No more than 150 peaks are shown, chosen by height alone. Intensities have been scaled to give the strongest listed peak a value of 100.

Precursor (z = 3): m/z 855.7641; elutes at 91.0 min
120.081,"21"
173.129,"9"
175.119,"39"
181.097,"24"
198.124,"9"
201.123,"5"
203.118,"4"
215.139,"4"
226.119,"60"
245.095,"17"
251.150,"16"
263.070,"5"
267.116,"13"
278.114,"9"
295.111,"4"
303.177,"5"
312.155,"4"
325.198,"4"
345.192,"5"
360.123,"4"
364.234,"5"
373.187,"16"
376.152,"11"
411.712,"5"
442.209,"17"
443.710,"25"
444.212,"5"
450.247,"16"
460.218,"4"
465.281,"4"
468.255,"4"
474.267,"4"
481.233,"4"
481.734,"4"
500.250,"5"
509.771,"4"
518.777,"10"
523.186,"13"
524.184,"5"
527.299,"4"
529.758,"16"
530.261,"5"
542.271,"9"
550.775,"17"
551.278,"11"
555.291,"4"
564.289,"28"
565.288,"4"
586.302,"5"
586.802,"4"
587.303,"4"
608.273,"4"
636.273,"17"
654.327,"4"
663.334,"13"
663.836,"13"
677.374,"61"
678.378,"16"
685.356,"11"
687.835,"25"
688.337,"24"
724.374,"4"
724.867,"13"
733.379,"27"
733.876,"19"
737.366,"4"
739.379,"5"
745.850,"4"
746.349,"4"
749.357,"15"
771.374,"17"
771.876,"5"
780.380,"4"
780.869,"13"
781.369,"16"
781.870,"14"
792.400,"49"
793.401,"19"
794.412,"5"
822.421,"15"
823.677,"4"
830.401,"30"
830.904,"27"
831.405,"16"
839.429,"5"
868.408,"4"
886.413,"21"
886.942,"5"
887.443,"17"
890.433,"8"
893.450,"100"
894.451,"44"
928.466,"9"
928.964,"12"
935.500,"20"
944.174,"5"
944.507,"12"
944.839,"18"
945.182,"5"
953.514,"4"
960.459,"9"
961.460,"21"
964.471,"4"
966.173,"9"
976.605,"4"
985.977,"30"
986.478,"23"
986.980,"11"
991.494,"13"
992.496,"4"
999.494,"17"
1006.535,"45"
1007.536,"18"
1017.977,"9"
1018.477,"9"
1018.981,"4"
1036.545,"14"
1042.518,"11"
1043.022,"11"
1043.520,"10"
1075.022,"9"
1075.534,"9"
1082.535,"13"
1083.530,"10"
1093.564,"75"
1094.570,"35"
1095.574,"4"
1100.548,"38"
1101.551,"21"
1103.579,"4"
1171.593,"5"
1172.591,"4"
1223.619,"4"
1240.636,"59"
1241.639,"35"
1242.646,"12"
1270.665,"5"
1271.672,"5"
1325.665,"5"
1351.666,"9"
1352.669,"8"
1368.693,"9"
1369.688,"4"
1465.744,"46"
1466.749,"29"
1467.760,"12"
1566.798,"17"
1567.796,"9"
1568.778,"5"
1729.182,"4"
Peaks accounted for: y1 +R = 175.119 | y2 +Q = 303.177 | y3 +F = 450.247 | y4 +N = 564.289 | y5 +I = 677.374 | y6 +D = 792.400 | y7 +T = 893.450 | y8 +L = 1006.535 | y9 +S = 1093.564 | y10 +F = 1240.636 | y11 +Q = 1368.693 | y12 +P = 1465.744 | y12(2+) = 733.379 | y13 +T = 1566.798 | y18(2+) = 1103.579 | b2 +M[+15.9949]P = 245.095 | b3 +D = 360.123 | b4 +Y = 523.186 | b5 +I = 636.273 | b6 +L = 749.357 | b7 +H = 886.413 | b7(2+) = 443.710 | b8 +I = 999.494 | b8(2+) = 500.250 | b9 +T = 1100.548 | b9(2+) = 550.775 | b11 +PQ = 1325.665 | b11(2+) = 663.334 | b13(2+) +FS = 780.380 | b15(2+) +LT = 887.443 | y10-NH3 = 1223.619 | y11-NH3 = 1351.666 | y12-H2O(2+) = 724.374 | y12-NH3(2+) = 724.867 | b2-CH4SO = 181.097 | b6-CH4SO = 685.356 | b7-CH4SO = 822.421 | b7-H2O = 868.408 | b8-CH4SO = 935.500 | b9-CH4SO = 1036.545 | b9-H2O = 1082.535 | b11-H2O(2+) = 654.327 | b13-H2O(2+) = 771.374 | a5 = 608.273 | internal SL-CO = 173.129 | internal PQ-CO = 198.124 | internal SL = 201.123 | internal IT = 215.139 | internal PQ = 226.119 | internal LH = 251.150 | internal ILH = 364.234 | internal PQF = 373.187 | internal PDY = 376.152 | internal TDIN = 444.212 | internal PQFS = 460.218 | internal LHIT = 465.281 | internal YILH = 527.299 | internal PDYILH = 739.379 | imm. F = 120.081 | b9(2+) 13C = 551.278 | y4 13C = 565.288 | b11(2+) 13C = 663.836 | y5 13C = 678.378 | y12(2+) 13C = 733.876 | b13-H2O(2+) 13C = 771.876 | y6 13C = 793.401 | y7 13C = 894.451 | y8 13C = 1007.536 | b9-H2O 13C = 1083.530 | y9 13C = 1094.570 | y9 13C2 = 1095.574 | b9 13C = 1101.551 | y10 13C = 1241.639 | y10 13C2 = 1242.646 | y11-NH3 13C = 1352.669 | y11 13C = 1369.688 | y12 13C = 1466.749 | y12 13C2 = 1467.760 | y13 13C = 1567.796
Hits:
1. M[+15.9949]PDYILHITPQFSLTDINFQR	99%
Modified residues: oxidation on M1; Backbone bonds with an ion: 19 of 20; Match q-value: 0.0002; Organism: Candidatus Thiodictyon; Neutral mass: 2564.270 Da; Order not fixed by the main ion series: M1-P2

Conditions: The biological material was derived from Candidatus Thiodictyon syntrophicum str. Cad16. Conditions of this sample: strain: Cad16T; genome: GCA_002813775.1; material: cells from in situ dialysis bag culture; medium: autotrophic Pfennig's medium II; setting: Lake Cadagno chemocline, in situ. Proteins were cut into peptides with trypsin. Spectra from Q Exactive, fragmentation method HCD.